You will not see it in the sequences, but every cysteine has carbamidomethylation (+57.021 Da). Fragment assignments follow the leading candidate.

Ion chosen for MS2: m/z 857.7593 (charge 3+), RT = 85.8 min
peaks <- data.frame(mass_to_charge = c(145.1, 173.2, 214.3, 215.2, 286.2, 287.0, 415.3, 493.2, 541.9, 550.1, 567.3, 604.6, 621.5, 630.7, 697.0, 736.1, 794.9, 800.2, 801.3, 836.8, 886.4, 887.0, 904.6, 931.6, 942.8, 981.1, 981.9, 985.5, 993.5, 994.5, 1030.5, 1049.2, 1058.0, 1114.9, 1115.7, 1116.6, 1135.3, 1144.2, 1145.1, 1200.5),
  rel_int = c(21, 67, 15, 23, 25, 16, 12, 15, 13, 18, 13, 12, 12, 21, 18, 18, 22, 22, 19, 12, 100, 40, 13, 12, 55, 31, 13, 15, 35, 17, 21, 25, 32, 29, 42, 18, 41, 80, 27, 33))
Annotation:
493.2,y4
621.5,y10++
800.2,y13++
886.4,y15++
942.8,y16++
993.5,y17++
1058.0,y18++
1200.5,y21++
173.2,b1
286.2,b2
145.1,a1
Sequences that fit:
#1 [Carbamyl]-EIGDETITAEDLKEQLIHSMQK | 85%
Formula: C108H179N29O41S
Monoisotopic mass: 2570.2534 Da
Error: +1.0 ppm
Bond coverage: 9 of 21
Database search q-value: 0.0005
Source protein: DNA-directed RNA polymerase subunit omega (rpoZ, A9VYZ2)
Taxon: Methylorubrum extorquens

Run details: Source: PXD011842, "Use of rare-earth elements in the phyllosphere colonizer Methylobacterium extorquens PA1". The specimen is from Methylorubrum extorquens PA1. Experimental condition: strain: PA1; material: bacterial cells. Protein digestion was performed with trypsin. Which instrument and fragmentation? Orbitrap Fusion and HCD. Fragment m/z values are accurate only to about 0.5.